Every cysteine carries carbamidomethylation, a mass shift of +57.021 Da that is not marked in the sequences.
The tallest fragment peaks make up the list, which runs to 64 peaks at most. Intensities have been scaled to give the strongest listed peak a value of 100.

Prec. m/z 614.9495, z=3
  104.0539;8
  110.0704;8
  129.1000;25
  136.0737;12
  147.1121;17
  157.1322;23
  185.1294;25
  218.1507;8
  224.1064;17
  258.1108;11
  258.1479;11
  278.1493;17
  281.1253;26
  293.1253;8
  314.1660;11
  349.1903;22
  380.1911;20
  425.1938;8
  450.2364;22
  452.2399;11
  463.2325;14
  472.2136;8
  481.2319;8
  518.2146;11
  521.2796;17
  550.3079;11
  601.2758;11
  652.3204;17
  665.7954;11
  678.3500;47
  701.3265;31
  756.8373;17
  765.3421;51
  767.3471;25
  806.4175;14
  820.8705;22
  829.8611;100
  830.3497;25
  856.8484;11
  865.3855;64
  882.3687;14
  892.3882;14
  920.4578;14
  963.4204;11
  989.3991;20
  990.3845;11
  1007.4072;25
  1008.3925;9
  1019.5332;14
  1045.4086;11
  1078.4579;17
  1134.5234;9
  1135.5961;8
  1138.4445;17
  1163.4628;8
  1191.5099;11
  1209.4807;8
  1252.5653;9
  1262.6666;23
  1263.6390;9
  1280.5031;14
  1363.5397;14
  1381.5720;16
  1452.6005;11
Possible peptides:
* LAEQAERYDDMATAMK 99%
Molecular formula: C76H123N21O28S2
Bonds covered: 13 of 15
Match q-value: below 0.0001
Observed mass: 1841.827 Da
Order not fixed by the main ion series: Q4-A5, R7-Y8
Marked peaks:
147.1121: y1
278.1493: y2
349.1903: y3
450.2364: y4
521.2796: y5
652.3204: y6
767.3471: y7
882.3687: y8
601.2758: y10^2
665.7954: y11^2
765.3421: y13^2
829.8611: y14^2
865.3855: y15^2
185.1294: b2
314.1660: b3
481.2319: b8^2
1191.5099: b10
756.8373: y13-17^2
820.8705: y14-18^2
157.1322: a2
258.1108: EQ internal
104.0539: imm. M
136.0737: imm. Y

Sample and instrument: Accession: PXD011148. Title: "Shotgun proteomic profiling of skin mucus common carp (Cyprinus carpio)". Origin (species): Cyprinus carpio. The study examines how common carp skin mucus proteins change after exposure to the ciliate parasite Ichthyophthirius multifiliis. Fish were exposed by cohabitation with naturally infected gourami, and their skin mucus was sampled at 1 and 9 days post-exposure, alongside non-exposed controls (3 fish per group). Mucus solubilized in urea/thiourea/CHAPS lysis buffer, sonicated; 1D SDS-PAGE, silver staining, in-gel trypsin digestion; nano-LC on a 25 cm PepMap C18 column, TripleTOF 5600+ with IDA library runs and SWATH quantification. Sample conditions: material: skin mucus; treatment: Ichthyophthirius multifiliis exposure by cohabitation; time: 9 days post-exposure; group: exposed 9 days. enzyme=trypsin. Recorded on TripleTOF 5600.